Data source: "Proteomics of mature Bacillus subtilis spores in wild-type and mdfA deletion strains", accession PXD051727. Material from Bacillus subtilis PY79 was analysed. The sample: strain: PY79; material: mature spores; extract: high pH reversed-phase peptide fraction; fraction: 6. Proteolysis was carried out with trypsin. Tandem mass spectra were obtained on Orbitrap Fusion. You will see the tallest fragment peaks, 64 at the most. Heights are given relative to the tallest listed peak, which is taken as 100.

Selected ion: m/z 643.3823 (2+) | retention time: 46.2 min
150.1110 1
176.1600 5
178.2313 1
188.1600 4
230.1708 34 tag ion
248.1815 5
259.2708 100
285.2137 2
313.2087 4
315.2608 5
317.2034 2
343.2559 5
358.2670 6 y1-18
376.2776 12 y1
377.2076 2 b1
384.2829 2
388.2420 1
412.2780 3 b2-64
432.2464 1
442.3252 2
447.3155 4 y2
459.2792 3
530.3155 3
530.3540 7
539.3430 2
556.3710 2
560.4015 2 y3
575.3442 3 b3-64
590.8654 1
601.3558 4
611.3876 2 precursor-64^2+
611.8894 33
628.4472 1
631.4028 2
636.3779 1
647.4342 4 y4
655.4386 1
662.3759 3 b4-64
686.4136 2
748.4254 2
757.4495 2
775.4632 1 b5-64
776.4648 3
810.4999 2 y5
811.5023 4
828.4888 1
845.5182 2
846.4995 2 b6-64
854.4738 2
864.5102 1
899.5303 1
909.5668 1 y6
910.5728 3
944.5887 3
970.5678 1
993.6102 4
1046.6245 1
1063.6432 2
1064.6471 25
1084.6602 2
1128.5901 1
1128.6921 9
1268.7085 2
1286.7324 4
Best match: [TMT6plex]-M[Oxidation]VYSLAK[TMT6plex]
P(correct): 0.90
PTMs: a TMT 6/10/11-plex tag on the N-terminus, oxidation on M1 and a TMT 6/10/11-plex tag on K7 | Chemical formula: C53[13C]8H102N10[15N]2O15S | Calculated monoisotopic mass: 1284.7517 Da | Backbone bonds with an ion: 6 of 6 | Observed mass: 1284.750 Da | Stretches of unproven order: none
Probable second peptide in the scan: [TMT6plex]-SAAAAFYK[TMT6plex]/2 at m/z 643.88, with 388.24 b2, 459.28 b3, 530.32 b4, 539.34 y2, 601.36 b5, 686.41 y3, 748.43 b6, 757.45 y4, 828.49 y5, 899.53 y6, 970.57 y7